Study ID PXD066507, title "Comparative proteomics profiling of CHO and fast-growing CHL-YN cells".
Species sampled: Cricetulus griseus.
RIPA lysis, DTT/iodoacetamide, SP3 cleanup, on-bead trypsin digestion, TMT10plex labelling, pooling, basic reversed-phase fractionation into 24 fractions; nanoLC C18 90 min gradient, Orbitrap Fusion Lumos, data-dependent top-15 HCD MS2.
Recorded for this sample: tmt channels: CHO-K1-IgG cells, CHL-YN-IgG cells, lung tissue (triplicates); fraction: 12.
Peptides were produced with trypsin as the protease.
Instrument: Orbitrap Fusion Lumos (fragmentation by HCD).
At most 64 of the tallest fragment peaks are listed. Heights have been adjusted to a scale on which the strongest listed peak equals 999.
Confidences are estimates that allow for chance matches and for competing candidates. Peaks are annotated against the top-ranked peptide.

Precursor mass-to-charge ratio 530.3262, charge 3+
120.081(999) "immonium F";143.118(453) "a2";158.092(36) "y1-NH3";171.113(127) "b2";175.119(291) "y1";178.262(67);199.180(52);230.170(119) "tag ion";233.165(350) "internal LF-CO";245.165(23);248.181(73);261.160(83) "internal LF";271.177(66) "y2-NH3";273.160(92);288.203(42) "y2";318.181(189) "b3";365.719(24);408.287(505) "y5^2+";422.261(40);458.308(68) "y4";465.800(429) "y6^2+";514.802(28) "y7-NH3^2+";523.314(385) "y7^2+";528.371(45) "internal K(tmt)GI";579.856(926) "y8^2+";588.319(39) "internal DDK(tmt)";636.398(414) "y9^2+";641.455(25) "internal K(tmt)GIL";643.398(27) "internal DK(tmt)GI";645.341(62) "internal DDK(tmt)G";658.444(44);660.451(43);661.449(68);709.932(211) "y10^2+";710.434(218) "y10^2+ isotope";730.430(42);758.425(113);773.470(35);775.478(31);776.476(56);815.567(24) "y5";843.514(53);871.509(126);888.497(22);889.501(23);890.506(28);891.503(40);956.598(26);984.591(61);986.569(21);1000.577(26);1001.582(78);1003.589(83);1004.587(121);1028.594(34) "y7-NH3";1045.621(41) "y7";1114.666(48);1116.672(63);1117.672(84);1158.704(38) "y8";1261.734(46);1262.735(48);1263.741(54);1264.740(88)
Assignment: GLFIIDDK(tmt)GILR
Estimated confidence: 99%
Modified residues: a TMT 6/10/11-plex tag on K8
Theoretical neutral mass: 1587.9551 Da
Matched intensity: 76%
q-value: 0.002
Measured neutral mass: 1587.957 Da
Stretches of unproven order: G1-L2, G9-I10